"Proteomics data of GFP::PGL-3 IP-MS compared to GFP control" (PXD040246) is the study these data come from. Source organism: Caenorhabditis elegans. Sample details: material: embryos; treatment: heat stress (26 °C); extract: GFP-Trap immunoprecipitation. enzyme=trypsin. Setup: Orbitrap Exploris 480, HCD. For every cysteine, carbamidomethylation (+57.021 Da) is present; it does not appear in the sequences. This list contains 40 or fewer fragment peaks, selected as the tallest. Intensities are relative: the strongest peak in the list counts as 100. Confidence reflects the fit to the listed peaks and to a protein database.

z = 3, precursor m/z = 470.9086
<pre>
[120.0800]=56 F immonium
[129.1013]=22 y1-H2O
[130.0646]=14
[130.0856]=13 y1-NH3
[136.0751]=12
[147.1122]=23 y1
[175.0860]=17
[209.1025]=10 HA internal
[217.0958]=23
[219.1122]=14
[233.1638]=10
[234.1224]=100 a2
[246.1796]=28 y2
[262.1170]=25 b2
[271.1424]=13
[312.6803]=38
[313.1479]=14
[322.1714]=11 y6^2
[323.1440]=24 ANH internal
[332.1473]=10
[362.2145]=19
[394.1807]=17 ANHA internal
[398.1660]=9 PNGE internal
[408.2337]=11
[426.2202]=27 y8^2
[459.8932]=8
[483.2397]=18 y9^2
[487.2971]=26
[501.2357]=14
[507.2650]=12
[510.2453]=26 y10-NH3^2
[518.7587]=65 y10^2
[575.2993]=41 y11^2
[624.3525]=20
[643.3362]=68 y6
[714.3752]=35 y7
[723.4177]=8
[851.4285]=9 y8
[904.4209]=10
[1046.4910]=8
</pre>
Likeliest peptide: NFIANHAPNGEVK
How sure: high, 99%
Modified residues: none; Precursor mass error: -0.8 ppm; Matched intensity: 67%; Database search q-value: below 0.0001; From protein: Anaphase-promoting complex subunit 2 (apc-2, P34514); Precursor neutral mass: 1409.704 Da